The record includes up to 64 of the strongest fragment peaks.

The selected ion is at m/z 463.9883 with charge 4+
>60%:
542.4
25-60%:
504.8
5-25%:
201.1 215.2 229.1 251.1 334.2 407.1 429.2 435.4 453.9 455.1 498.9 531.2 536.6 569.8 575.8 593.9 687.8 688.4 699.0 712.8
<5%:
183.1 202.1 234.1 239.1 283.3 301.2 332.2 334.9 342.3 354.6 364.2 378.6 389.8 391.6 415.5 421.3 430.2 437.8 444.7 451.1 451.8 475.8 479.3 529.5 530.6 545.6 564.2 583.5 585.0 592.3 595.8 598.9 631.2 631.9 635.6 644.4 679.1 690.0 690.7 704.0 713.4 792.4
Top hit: DILHLAEHQETHPGQK
How sure: near certain
Molecular formula: C80H125N25O26
Calculated monoisotopic mass: 1851.9228 Da
Intensity explained: 57%
Backbone bonds with an ion: 9 of 15
Stretches of unproven order: D1-I2, L5-A6, H8-Q9, P13-K16
Annotated peaks: 429.2: y4, 215.2: y4(2+), 531.2: y9(2+), 595.8: y10(2+), 687.8: y12(2+), 504.8: y13(3+), 542.4: y14(3+), 229.1: b2, 479.3: b4, 792.4: b7, 529.5: b9(2+), 593.9: b10(2+), 644.4: b11(2+), 453.9: y8-18(2+), 201.1: a2, 430.2: y4 M+1

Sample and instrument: Sample details: run type: standard; material: synthetic tryptic peptide pool. Fragment spectra were generated by CID and measured on Orbitrap Fusion ETD. Fragment tolerance: 0.5 m/z. Origin: chemical peptide synthesis.